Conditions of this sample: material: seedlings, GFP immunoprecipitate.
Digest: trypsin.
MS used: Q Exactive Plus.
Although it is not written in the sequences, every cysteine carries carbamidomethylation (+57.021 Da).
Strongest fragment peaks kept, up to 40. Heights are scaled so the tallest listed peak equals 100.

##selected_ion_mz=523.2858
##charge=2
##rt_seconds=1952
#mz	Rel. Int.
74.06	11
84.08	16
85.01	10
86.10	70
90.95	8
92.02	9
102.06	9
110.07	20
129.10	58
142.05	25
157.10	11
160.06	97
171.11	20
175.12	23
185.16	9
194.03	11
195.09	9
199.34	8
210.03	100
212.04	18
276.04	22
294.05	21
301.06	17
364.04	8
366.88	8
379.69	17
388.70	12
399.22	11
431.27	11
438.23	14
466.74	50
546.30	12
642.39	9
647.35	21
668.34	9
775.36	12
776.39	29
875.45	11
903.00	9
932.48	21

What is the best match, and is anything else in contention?
1. IGVETDKAGR - secure, 99%

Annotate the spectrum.
y(1) (175.12); y(4) (431.27); y(5) (546.30); y(6) (647.35); y(7) (776.39); y(7) 2+ (388.70); y(8) (875.45); y(8) 2+ (438.23); y(9) (932.48); y(9) 2+ (466.74); b(2) (171.11); b(4) (399.22); y(7)-H2O 2+ (379.69); T immonium (74.06); K-NH3 immonium (84.08); L/I immonium (86.10); E immonium (102.06)